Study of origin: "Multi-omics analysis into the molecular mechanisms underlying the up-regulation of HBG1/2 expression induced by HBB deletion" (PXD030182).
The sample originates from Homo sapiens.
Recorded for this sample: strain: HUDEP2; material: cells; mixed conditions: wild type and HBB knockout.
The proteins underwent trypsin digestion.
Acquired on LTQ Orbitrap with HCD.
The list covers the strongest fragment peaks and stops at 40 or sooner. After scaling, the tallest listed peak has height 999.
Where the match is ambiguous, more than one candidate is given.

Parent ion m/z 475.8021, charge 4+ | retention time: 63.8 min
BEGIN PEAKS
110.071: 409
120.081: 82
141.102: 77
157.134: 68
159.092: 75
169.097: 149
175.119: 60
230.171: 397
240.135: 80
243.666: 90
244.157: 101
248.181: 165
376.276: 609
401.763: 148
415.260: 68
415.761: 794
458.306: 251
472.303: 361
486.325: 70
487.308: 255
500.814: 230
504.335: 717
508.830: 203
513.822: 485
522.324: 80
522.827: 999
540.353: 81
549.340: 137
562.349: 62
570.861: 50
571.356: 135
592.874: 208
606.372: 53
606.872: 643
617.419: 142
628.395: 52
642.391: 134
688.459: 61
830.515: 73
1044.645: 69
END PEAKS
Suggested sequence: (tmt)-GK(tmt)GEITPAAIQK(tmt) [99%]
Intensity explained: 72%
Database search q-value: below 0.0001
Protein: Protein SSXT (SS18, Q15532)
Residues: 12-23
Observed mass: 1899.179 Da
Assignments:
mz,ion
522.827,b6^2
415.761,b4^2
504.335,y2
606.872,b8^2
376.276,y1
513.822,b6-H2O^2
230.171,whole tag
472.303,b5^2
487.308,y2-NH3
169.097,PA internal
617.419,y3
571.356,b7^2
642.391,b9^2
244.157,y2-NH3^2
240.135,PAA internal
141.102,PA-CO internal
830.515,b4
486.325,y2-H2O
1044.645,b6
562.349,b7-H2O^2
688.459,y4